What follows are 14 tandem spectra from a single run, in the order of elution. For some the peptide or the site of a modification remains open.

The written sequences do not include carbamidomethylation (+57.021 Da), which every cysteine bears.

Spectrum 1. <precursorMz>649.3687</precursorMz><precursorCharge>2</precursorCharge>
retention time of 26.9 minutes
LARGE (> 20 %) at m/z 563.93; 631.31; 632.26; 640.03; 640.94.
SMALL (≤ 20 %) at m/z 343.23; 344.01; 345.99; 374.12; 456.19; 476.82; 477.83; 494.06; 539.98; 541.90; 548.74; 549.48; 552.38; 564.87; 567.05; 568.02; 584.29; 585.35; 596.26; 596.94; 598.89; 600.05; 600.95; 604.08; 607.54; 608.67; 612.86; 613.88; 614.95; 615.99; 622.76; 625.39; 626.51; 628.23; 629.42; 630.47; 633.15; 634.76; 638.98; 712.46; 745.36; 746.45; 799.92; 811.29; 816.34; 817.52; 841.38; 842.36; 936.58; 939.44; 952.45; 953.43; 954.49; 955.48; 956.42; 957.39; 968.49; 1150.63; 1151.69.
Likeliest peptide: TVQQQQQLPVK isolated at M+1
Certainty: 0.99
Theoretical neutral mass: 1295.7197 Da | Matched intensity: 16% | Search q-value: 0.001 | Stretches of unproven order: T1-V2, P9-V10
Annotation: 343.23 y(3), 456.19 y(4), 584.29 y(5), 712.46 y(6), 968.49 y(8), 548.74 y(9)++, 585.35 b(5), 841.38 b(7), 1150.63 b(10), 936.58 b(8)-H2O, 640.03 precursor-H2O++

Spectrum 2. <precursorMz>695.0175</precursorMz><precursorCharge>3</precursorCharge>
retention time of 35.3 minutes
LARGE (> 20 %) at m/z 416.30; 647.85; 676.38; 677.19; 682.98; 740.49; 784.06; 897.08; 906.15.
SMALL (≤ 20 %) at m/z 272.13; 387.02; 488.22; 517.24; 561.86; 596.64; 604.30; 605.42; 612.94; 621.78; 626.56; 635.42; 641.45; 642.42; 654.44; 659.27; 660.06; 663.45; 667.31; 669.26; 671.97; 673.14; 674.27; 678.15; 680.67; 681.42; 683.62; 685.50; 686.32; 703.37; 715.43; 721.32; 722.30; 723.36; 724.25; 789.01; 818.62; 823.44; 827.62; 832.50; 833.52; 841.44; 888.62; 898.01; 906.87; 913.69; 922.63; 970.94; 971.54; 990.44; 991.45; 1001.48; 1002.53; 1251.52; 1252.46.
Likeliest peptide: AAPAPVHAPAPAAEEVSSPDAK
Certainty: 0.90
Theoretical neutral mass: 2082.0382 Da | Precursor error: -3.6 ppm | Matched intensity: 34% | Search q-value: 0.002 | Stretches of unproven order: A4-V6, H7-A8, P9-A13, P19-K22
Annotation: 517.24 y(5), 604.30 y(6), 703.37 y(7), 832.50 y(8), 789.01 y(16)++, 922.63 y(19)++, 970.94 y(20)++, 647.85 y(20)+++, 715.43 b(8), 561.86 b(13)++, 1251.52 b(14), 626.56 b(14)++, 740.49 b(16)++, 784.06 b(17)++, 827.62 b(18)++, 818.62 b(18)-H2O++, 605.42 y(6) M+1, 1252.46 b(14) M+1

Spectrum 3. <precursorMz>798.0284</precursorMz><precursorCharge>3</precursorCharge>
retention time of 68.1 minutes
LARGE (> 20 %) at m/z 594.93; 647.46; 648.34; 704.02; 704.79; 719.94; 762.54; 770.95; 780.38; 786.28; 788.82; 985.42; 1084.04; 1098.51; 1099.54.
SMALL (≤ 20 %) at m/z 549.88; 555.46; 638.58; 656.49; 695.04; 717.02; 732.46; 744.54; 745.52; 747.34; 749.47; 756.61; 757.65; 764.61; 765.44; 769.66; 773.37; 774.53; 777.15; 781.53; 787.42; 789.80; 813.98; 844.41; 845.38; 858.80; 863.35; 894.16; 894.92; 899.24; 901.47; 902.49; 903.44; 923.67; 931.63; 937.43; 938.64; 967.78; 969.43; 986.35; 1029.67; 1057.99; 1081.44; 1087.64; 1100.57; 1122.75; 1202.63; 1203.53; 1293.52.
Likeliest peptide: YINTLCGYIPSPMGESSVDCK isolated at M+1
Certainty: 0.90
Theoretical neutral mass: 2390.0593 Da | Matched intensity: 33% | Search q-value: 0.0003 | Stretches of unproven order: Y1-I2, N3-L5, G7-Y8, P10-S11, P12-K21
Annotation: 555.46 y(10)++, 1293.52 y(12), 647.46 y(12)++, 704.02 y(13)++, 813.98 y(15)++, 894.16 y(16)++, 1057.99 y(19)++, 765.44 b(6), 1098.51 b(9), 863.35 y(8)-H2O, 1081.44 b(9)-NH3, 985.42 b(8) or b(18)++, 1099.54 b(9) M+1

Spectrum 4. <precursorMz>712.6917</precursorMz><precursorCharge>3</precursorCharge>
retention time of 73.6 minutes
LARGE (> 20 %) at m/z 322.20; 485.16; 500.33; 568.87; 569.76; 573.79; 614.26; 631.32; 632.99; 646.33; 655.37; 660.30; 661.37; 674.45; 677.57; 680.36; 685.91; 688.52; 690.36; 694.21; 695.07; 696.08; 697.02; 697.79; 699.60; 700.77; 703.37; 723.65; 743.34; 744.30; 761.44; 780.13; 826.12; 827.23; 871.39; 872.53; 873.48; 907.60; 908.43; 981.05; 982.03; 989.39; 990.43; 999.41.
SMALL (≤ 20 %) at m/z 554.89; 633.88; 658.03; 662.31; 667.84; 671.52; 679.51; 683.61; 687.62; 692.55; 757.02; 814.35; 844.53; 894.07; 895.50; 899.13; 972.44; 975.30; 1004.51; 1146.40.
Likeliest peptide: GADFGELSPHVFAIADVAYR isolated at M+1
Certainty: 0.99
Theoretical neutral mass: 2134.0484 Da | Matched intensity: 13% | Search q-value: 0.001 | Stretches of unproven order: G1-G5, H10-I14, V17-Y19
Annotation: 694.21 y(6), 631.32 y(11)++, 680.36 y(12)++, 723.65 y(13)++, 780.13 y(14)++, 844.53 y(15)++, 690.36 b(7), 757.02 b(15)++, 814.35 b(16)++, 981.05 b(19)++

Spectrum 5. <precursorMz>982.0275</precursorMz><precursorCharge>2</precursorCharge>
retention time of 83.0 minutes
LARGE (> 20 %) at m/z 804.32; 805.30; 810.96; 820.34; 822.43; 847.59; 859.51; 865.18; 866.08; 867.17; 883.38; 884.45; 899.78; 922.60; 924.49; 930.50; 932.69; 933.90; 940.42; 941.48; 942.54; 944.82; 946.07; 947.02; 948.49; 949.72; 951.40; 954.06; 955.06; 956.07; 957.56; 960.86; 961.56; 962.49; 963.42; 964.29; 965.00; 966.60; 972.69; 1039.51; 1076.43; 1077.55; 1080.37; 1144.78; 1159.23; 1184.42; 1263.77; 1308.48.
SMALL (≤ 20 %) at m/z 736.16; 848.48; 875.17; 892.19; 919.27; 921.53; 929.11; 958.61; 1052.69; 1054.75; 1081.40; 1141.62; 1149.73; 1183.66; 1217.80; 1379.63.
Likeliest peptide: EVILGSSSLDDPLQFITK isolated at M+1
Certainty: 0.50
Annotation: 961.56 y(8), 1076.43 y(9), 810.96 y(15)++, 972.69 precursor-H2O++, 1077.55 y(9) M+1

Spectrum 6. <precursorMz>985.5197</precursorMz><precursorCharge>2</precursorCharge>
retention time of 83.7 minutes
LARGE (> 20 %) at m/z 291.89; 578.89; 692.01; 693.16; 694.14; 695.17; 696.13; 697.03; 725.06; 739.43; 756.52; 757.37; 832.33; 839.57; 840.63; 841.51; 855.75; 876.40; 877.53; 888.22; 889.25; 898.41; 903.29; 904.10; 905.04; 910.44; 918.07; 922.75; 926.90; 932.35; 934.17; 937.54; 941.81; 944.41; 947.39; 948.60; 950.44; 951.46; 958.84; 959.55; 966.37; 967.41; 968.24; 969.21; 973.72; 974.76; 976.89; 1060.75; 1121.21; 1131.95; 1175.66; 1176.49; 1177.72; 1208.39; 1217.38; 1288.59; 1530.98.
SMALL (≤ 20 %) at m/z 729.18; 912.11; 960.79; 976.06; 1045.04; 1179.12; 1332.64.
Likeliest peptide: VPEIEIIDIAENVCNLK isolated at M+1
Certainty: 0.70
Annotation: 876.40 y(7), 947.39 y(8), 1060.75 y(9), 1175.66 y(10), 1288.59 y(11), 1530.98 y(13), 976.06 precursor-H2O++

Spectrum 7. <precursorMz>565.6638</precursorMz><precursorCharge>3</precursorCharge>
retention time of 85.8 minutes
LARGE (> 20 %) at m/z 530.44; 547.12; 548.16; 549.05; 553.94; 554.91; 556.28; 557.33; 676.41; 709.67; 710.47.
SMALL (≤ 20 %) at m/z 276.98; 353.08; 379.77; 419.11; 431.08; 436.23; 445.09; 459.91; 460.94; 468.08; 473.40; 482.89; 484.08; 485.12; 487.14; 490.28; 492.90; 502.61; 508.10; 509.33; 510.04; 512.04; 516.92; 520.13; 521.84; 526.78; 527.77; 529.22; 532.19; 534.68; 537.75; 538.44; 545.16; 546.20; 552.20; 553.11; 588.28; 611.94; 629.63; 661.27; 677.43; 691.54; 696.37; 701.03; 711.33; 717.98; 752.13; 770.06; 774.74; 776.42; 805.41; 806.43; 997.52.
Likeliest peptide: YIPLTSTLEGFVILK isolated at M+1
Certainty: 0.99
Theoretical neutral mass: 1692.9702 Da | Matched intensity: 37% | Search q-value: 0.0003 | Stretches of unproven order: Y1-I2, P3-L4, S6-T7, V12-I13
Annotation: 676.41 y(6), 805.41 y(7), 459.91 y(8)++, 553.94 y(10)++, 709.67 y(13)++, 276.98 b(2), 487.14 b(4), 588.28 b(5), 776.42 b(7), 445.09 b(8)++, 538.44 b(10)++, 611.94 b(11)++, 717.98 b(13)++, 774.74 b(14)++, 379.77 b(7)-H2O++, 436.23 b(8)-H2O++, 529.22 b(10)-H2O++, 510.04 b(9)++ or y(9)++, 661.27 b(12)++ or y(12)++, 677.43 y(6) M+1, 806.43 y(7) M+1

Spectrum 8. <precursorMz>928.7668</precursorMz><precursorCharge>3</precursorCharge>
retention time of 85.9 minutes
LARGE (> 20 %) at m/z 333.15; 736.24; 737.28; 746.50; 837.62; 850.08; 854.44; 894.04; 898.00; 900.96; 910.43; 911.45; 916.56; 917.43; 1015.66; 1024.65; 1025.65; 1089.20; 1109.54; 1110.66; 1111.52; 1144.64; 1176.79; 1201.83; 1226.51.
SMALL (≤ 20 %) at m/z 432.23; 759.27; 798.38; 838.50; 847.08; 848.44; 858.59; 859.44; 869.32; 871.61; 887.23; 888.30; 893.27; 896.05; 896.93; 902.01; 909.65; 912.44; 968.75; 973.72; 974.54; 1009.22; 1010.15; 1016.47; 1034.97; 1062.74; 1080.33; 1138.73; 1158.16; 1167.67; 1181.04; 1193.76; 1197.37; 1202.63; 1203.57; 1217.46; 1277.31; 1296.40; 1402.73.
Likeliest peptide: AFCDLEPIYSYEGTYDINSLVTGR isolated at M+1
Certainty: 0.90
Theoretical neutral mass: 2782.2796 Da | Matched intensity: 28% | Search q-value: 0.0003 | Stretches of unproven order: A1-L5, P7-Y9, S10-D16, N18-L20, T22-R24
Annotation: 333.15 y(3), 432.23 y(4), 746.50 y(7), 859.44 y(8), 1024.65 y(18)++, 1089.20 y(19)++, 736.24 b(6), 1109.54 b(9), 1176.79 b(20)++, 1226.51 b(21)++, 1167.67 b(20)-H2O++, 737.28 b(6) M+1

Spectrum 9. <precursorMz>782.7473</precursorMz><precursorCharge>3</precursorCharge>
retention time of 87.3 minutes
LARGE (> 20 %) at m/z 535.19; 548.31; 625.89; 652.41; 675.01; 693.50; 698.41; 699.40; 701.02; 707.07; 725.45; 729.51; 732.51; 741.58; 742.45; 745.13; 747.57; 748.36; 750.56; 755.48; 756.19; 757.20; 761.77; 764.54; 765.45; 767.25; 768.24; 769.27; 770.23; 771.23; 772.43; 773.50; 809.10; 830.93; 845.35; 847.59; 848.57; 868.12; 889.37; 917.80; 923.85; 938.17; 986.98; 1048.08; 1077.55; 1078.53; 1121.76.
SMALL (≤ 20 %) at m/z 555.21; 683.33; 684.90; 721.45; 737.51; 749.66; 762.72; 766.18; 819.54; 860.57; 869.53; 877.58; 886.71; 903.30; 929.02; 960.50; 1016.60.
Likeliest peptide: DNELTLVPSVSLPSNAVSLDFK isolated at M+1
Certainty: 0.35
Annotation: 1077.55 y(10), 732.51 y(14)++, 683.33 b(13)++, 819.54 b(16)++, 555.21 b(5)-H2O, 1078.53 y(10) M+1

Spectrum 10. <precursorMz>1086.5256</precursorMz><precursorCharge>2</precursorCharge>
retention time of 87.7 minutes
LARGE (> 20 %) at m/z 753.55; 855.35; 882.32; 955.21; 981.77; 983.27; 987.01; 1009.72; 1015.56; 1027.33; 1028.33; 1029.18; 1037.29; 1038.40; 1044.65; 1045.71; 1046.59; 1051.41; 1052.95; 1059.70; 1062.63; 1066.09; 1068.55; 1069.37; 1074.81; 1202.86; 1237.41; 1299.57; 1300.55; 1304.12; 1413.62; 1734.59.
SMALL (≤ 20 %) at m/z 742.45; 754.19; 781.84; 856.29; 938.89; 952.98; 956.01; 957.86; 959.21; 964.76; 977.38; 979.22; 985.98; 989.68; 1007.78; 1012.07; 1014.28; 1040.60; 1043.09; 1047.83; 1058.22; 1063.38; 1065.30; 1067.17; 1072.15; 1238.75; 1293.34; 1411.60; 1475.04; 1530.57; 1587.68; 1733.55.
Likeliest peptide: AELAEASSNPEAFLLDALHSS
Certainty: 0.75
Annotation: 742.45 y(7), 1299.57 y(12), 1413.62 y(13), 1587.68 y(15), 1051.41 y(20)++, 855.35 y(8) or b(9)-H2O

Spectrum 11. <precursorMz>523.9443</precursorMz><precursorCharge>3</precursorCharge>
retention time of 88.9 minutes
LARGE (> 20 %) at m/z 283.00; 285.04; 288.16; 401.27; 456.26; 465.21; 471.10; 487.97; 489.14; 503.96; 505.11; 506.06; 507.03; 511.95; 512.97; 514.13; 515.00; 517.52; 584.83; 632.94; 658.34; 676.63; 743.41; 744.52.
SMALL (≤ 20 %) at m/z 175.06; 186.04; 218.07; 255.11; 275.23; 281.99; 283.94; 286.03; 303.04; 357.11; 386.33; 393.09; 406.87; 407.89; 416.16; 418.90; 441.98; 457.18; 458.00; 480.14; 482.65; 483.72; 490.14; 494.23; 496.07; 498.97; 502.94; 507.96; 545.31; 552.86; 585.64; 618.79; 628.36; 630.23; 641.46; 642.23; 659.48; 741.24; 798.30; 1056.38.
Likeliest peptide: GFIM[Oxidation]EFAENLILR isolated at M+1
Certainty: 0.90
Theoretical neutral mass: 1567.8069 Da | Matched intensity: 27% | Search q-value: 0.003 | Stretches of unproven order: G1-M4
Annotation: 175.06 y(1), 288.16 y(2), 401.27 y(3), 514.13 y(4), 628.36 y(5), 487.97 y(8)++, 552.86 y(9)++, 465.21 b(4), 741.24 b(6), 406.87 b(7)++, 471.10 b(8)++, 584.83 b(10)++, 641.46 b(11)++

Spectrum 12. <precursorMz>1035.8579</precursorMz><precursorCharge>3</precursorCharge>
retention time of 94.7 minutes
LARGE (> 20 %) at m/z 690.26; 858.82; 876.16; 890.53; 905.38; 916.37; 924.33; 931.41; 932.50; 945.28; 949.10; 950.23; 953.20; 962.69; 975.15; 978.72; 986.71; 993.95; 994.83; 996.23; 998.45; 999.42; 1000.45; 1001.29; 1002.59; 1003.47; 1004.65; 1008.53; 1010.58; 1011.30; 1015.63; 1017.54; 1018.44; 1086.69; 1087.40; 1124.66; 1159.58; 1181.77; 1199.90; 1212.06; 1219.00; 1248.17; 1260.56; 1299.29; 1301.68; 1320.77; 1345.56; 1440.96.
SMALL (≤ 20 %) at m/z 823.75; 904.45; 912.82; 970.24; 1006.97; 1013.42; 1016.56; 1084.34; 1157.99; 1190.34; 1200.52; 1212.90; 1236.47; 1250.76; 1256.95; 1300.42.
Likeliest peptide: AFVVPGLTDADGVGYVAQGEGVLTVIEN[Deamidated]GEK
Certainty: 0.85
Theoretical neutral mass: 3104.5554 Da | Precursor error: -1.1 ppm | Matched intensity: 19% | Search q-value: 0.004 | Stretches of unproven order: A1-L7, T8-D11, G12-V13, G14-Q18, G19-E20, V22-L23, T24-V25, I26-K31
Annotation: 690.26 y(6), 890.53 y(8), 1159.58 y(11), 1345.56 y(13), 932.50 y(18)++, 1010.58 y(20)++, 1212.06 y(24)++, 1002.59 b(21)++, 1320.77 b(27)-H2O++

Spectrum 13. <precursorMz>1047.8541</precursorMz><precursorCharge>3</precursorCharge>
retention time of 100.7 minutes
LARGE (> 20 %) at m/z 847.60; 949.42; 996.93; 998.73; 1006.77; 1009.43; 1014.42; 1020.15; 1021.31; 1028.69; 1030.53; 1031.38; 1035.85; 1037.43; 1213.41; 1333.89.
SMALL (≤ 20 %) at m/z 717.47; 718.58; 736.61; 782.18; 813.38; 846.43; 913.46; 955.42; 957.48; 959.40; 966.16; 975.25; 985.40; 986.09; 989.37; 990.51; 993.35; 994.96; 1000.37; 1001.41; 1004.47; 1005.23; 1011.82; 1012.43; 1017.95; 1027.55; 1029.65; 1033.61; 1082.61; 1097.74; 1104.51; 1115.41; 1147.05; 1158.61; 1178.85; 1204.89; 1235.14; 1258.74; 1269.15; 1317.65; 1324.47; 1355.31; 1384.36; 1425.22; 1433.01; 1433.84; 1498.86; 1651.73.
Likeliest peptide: VHESVVMDLCQVLDQELDALEIETVQK isolated at M+1
Certainty: 0.99
Theoretical neutral mass: 3139.5417 Da | Matched intensity: 23% | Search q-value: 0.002 | Stretches of unproven order: H2-C10, Q11-D14, Q15-E16, V25-K27
Annotation: 717.47 y(6), 846.43 y(7), 959.40 y(8), 1030.53 y(9), 1258.74 y(11), 986.09 y(17)++, 1014.42 y(26)+++, 813.38 b(14)++, 998.73 b(17)++, 1269.15 b(22)++, 1333.89 b(23)++, 1384.36 b(24)++, 1082.61 b(19)-H2O++, 1031.38 y(9) M+1

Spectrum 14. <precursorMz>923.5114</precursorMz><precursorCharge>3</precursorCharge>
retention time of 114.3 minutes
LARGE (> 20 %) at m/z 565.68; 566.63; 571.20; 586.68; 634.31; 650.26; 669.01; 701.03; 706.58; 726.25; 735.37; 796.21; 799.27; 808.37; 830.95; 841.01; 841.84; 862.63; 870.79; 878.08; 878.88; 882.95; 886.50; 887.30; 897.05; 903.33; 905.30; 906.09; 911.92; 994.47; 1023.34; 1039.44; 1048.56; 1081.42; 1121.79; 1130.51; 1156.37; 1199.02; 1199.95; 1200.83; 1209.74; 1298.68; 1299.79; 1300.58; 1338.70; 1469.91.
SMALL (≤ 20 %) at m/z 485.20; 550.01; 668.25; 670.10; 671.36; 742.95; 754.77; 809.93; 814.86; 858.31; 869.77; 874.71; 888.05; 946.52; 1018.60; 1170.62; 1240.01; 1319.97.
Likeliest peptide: DALAPALEDLVFTLPAPSFTVPELLK isolated at M+1
Certainty: 0.90
Theoretical neutral mass: 2766.5095 Da | Matched intensity: 23% | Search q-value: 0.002 | Stretches of unproven order: D1-E8, D9-V11, F12-T13, P15-A16, P17-S18, F19-K26
Annotation: 946.52 y(8), 1130.51 y(10), 1298.68 y(12), 706.58 y(13)++, 830.95 y(15)++, 994.47 y(18)++, 1469.91 b(14), 735.37 b(14)++, 911.92 b(18)++, 485.20 y(4)-NH3, 634.31 b(7)-H2O, 1299.79 y(12) M+1

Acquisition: Proteolysis was carried out with trypsin. Fragmentation: CID. MS2 resolution: low (0.5 m/z tolerance).